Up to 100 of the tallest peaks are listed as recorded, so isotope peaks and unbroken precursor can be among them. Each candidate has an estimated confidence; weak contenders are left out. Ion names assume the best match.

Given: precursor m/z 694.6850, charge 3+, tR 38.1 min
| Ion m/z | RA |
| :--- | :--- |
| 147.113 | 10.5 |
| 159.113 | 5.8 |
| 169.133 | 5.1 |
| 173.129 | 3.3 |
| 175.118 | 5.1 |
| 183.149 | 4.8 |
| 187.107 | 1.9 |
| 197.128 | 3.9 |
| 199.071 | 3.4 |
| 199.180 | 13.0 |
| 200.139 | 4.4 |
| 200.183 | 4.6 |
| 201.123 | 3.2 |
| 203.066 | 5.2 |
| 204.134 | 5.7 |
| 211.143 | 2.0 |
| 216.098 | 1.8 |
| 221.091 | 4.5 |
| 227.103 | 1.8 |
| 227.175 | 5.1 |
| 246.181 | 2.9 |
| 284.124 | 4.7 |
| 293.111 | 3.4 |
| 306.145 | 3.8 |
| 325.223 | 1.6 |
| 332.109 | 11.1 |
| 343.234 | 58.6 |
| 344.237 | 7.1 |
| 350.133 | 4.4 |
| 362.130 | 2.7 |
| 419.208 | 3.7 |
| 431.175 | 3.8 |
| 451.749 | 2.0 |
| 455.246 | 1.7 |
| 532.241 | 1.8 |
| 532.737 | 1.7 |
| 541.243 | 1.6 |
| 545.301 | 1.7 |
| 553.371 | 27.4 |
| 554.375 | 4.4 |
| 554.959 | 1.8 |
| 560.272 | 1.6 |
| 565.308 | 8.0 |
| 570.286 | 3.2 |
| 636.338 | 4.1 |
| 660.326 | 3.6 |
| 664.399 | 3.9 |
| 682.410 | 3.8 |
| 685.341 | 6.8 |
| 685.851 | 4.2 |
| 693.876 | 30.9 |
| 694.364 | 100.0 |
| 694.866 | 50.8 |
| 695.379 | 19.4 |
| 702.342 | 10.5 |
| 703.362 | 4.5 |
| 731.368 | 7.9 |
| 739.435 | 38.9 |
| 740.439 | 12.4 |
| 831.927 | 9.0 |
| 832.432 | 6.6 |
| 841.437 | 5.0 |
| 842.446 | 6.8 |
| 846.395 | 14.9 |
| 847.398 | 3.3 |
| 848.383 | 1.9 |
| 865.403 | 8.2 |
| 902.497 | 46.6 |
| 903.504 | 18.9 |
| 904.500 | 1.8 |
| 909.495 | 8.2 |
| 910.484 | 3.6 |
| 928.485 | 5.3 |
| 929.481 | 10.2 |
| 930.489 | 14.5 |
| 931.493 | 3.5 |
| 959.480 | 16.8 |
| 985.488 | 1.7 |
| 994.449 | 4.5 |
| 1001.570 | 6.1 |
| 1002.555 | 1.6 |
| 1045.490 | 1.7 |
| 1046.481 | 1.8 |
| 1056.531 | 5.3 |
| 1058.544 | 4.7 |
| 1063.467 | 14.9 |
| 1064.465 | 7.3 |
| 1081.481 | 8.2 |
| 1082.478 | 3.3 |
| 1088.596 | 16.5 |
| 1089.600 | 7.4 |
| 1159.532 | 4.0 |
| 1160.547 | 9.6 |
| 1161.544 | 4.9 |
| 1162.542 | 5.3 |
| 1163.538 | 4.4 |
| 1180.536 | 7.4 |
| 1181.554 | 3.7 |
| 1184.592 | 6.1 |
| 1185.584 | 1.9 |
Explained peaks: nothing assigned
Call: none found
Measured neutral mass: 2081.033 Da

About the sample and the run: The digest was prepared with trypsin. Mass spectrometer used: Q Exactive HF.